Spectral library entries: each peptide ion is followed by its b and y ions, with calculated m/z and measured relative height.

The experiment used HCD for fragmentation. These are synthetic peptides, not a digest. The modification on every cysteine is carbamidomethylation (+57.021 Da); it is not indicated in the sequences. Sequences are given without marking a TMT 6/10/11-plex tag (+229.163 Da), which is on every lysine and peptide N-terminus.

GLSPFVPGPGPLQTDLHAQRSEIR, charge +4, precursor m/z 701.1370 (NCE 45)
{175.119, 320} (y(1))
{287.192, 200} (b(1))
{288.203, 400} (y(2))
{400.276, 370} (b(2))
{417.246, 20} (y(3))
{430.241, 20} (y(7)(2+))
{487.308, 999} (b(3))
{498.770, 40} (y(8)(2+))
{504.278, 70} (y(4))
{555.312, 330} (y(9)(2+))
{584.361, 60} (b(4))
{612.826, 40} (y(10)(2+))
{660.379, 20} (y(5))
{663.350, 130} (y(11)(2+))
{727.379, 140} (y(12)(2+))
{731.429, 809} (b(5))
{772.413, 20} (y(21)(3+))
{783.921, 110} (y(13)(2+))
{788.437, 10} (y(6))
{830.497, 120} (b(6))
{832.447, 130} (y(14)(2+))
{859.474, 30} (y(7))
{860.958, 170} (y(15)(2+))
{909.484, 80} (y(16)(2+))
{937.995, 80} (y(17)(2+))
{984.572, 10} (b(8))
{986.522, 80} (y(18)(2+))
{996.533, 20} (y(8))
{1109.617, 80} (y(9))

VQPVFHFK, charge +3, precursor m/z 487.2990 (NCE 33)
{329.239, 90} (b(1))
{330.705, 519} (y(3)(2+))
{376.276, 400} (y(1))
{404.239, 120} (y(4)(2+))
{457.297, 829} (b(2))
{469.276, 150} (b(6)(2+))
{502.300, 60} (y(6)(2+))
{523.344, 999} (y(2))
{542.811, 20} (b(7)(2+))
{554.350, 40} (b(3))
{653.418, 440} (b(4))
{660.403, 320} (y(3))
{800.487, 420} (b(5))
{807.471, 180} (y(4))
{906.540, 10} (y(5))
{937.546, 10} (b(6))
{1003.593, 20} (y(6))

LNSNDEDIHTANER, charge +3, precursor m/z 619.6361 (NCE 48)
{175.119, 789} (y(1))
{304.162, 140} (y(2))
{343.254, 809} (b(1))
{364.178, 90} (y(6)(2+))
{418.204, 130} (y(3))
{457.297, 759} (b(2))
{489.242, 559} (y(4))
{544.329, 330} (b(3))
{590.289, 999} (y(5))
{600.268, 220} (y(10)(2+))
{658.372, 230} (b(4))
{727.348, 340} (y(6))
{773.399, 579} (b(5))
{840.432, 90} (y(7))
{902.442, 110} (b(6))
{955.459, 30} (y(8))
{1017.469, 519} (b(7))
{1084.502, 20} (y(9))

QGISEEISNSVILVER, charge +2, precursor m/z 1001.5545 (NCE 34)
{175.119, 869} (y(1))
{304.162, 190} (y(2))
{358.229, 999} (b(1))
{403.230, 150} (y(3))
{415.250, 579} (b(2))
{516.314, 230} (y(4))
{528.334, 789} (b(3))
{615.366, 290} (b(4))
{728.466, 100} (y(6))
{744.409, 400} (b(5))
{815.499, 100} (y(7))
{873.452, 549} (b(6))
{929.541, 90} (y(8))
{986.536, 519} (b(7))
{1016.573, 350} (y(9))
{1073.568, 110} (b(8))
{1129.658, 260} (y(10))
{1187.611, 80} (b(9))
{1258.700, 220} (y(11))
{1274.643, 170} (b(10))
{1373.711, 120} (b(11))
{1387.743, 130} (y(12))
{1474.775, 370} (y(13))
{1486.795, 130} (b(12))
{1587.859, 60} (y(14))
{1599.879, 40} (b(13))
{1644.880, 200} (y(15))
{1827.990, 60} (b(15))

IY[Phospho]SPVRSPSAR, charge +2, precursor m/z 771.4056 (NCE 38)
{175.119, 999} (y(1))
{246.156, 240} (y(2))
{333.188, 60} (y(3))
{343.254, 889} (b(1))
{430.241, 859} (y(4))
{435.251, 90} (y(8)(2+))
{478.767, 90} (y(9)(2+))
{513.273, 390} (b(6)(2+))
{517.273, 959} (y(5))
{556.789, 140} (b(7)(2+))
{586.284, 400} (b(2))
{600.282, 140} (y(10)(2+))
{648.831, 80} (b(9)(2+))
{673.316, 330} (b(3))
{684.350, 450} (b(10)(2+))
{956.527, 160} (y(9))
{1025.538, 190} (b(6))
{1112.570, 90} (b(7))
{1199.557, 330} (y(10))
{1209.623, 40} (b(8))
{1367.692, 250} (b(10))

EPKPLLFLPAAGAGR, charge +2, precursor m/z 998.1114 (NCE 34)
{175.119, 40} (y(1))
{359.213, 340} (b(1))
{431.236, 20} (y(5))
{456.266, 10} (b(2))
{599.326, 110} (y(7))
{642.410, 60} (b(7)(2+))
{698.952, 130} (b(8)(2+))
{712.410, 50} (y(8))
{770.482, 20} (y(13)(2+))
{782.997, 30} (b(10)(2+))
{813.523, 150} (b(3))
{818.516, 60} (b(11)(2+))
{819.009, 999} (y(14)(2+))
{847.026, 30} (b(12)(2+))
{859.478, 50} (y(9))
{882.545, 20} (b(13)(2+))
{911.056, 20} (b(14)(2+))
{972.562, 30} (y(10))
{1023.660, 20} (b(5))
{1136.744, 40} (b(6))
{1182.699, 260} (y(12))
{1283.813, 40} (b(7))
{1396.897, 60} (b(8))
{1637.010, 140} (y(14))
{1821.104, 10} (b(14))

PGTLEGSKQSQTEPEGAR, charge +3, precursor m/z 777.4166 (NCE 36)
{175.119, 509} (y(1))
{246.156, 30} (y(2))
{303.178, 500} (y(3))
{384.244, 90} (b(2))
{444.215, 50} (y(8)(2+))
{485.292, 130} (b(3))
{529.273, 859} (y(5))
{598.376, 110} (b(4))
{614.869, 180} (b(8)(2+))
{658.315, 90} (y(6))
{678.898, 200} (b(9)(2+))
{722.414, 100} (b(10)(2+))
{727.419, 220} (b(5))
{730.389, 80} (y(11)(2+))
{759.363, 180} (y(7))
{773.905, 50} (y(12)(2+))
{784.440, 70} (b(6))
{786.443, 230} (b(11)(2+))
{802.416, 350} (y(13)(2+))
{836.967, 200} (b(12)(2+))
{866.937, 120} (y(14)(2+))
{871.472, 60} (b(7))
{901.488, 999} (b(13)(2+))
{923.479, 140} (y(15)(2+))
{950.015, 40} (b(14)(2+))
{974.003, 70} (y(16)(2+))
{974.454, 250} (y(9))
{1002.513, 150} (y(17)(2+))
{1014.536, 320} (b(15)(2+))
{1043.047, 150} (b(16)(2+))
{1078.565, 430} (b(17)(2+))
{1102.512, 140} (y(10))
{1603.824, 50} (y(13))

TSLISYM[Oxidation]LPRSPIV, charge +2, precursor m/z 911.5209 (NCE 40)
{231.170, 120} (y(2))
{328.223, 200} (y(3))
{331.218, 509} (b(1))
{391.250, 20} (y(7)(2+))
{415.255, 130} (y(4))
{418.250, 849} (b(2))
{531.334, 999} (b(3))
{546.299, 30} (y(9)(2+))
{571.356, 40} (y(5))
{644.418, 669} (b(4))
{668.409, 380} (y(6))
{704.397, 20} (b(10)(2+))
{731.450, 539} (b(5))
{781.493, 150} (y(7))
{894.513, 260} (b(6))
{928.528, 50} (y(8))
{1041.549, 70} (b(7))
{1178.624, 20} (y(10))

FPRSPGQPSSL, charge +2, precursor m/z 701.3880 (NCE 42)
{132.102, 180} (y(1))
{219.134, 390} (y(2))
{306.166, 170} (y(3))
{377.239, 999} (b(1))
{403.219, 569} (y(4))
{407.742, 20} (b(5)(2+))
{436.253, 190} (b(6)(2+))
{474.291, 40} (b(2))
{500.282, 480} (b(7)(2+))
{513.272, 60} (y(10)(2+))
{548.809, 170} (b(8)(2+))
{592.325, 190} (b(9)(2+))
{630.393, 100} (b(3))
{635.841, 90} (b(10)(2+))
{685.352, 110} (y(7))
{717.424, 50} (b(4))
{772.384, 40} (y(8))
{871.499, 170} (b(6))
{928.485, 20} (y(9))
{999.557, 240} (b(7))
{1025.537, 320} (y(10))
{1183.642, 10} (b(9))